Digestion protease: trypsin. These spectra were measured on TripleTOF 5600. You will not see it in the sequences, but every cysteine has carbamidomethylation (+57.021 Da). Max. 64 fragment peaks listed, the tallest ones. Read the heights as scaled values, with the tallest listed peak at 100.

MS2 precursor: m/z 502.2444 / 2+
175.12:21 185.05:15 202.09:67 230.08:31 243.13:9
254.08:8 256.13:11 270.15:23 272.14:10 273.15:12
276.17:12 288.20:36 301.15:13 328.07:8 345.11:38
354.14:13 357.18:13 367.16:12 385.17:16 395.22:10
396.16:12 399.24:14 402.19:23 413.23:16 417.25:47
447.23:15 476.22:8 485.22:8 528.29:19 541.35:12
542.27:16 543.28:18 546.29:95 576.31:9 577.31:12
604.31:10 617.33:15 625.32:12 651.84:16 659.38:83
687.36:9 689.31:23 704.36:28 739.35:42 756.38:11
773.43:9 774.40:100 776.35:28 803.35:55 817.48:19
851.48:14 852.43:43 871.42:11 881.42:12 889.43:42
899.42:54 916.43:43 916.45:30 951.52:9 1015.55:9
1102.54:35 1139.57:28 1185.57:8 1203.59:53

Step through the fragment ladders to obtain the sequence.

The precursor appears at m/z 502.2444 with charge 2+; its neutral mass is 1002.474 Da.

y ladder (C-terminus first), start = water + proton (19.018):
y1 175.12: +156.10 = R
y2 288.20: +113.08 = L/I
y3 417.25: +129.05 = E
y4 546.29: +129.04 = E
y5 659.38: +113.09 = L/I
y6 774.40: +115.02 = D
y7 889.43: +115.03 = D
Gap between the last y ion and the whole peptide (MH+): 114.05 = N

b ladder from the N-terminus, baseline proton = 1.007:
b2 230.08: +229.07 = tentatively D + N, order unknown
b3 345.11: +115.03 = D

So the match is NDDLEEIR, and its mass works out to 1002.462 Da. These steps cannot tell L from I.

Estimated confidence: near certain, 99%
Fragment annotation: {"y1": 175.12, "a2": 202.09, "b2": 230.08, "y2": 288.20, "b3": 345.11, "y3-H2O": 399.24, "y3": 417.25, "y4-H2O": 528.29, "y4": 546.29, "y5": 659.38, "y6-H2O": 756.38, "y6": 774.40, "y7-H2O": 871.42, "y7": 889.43}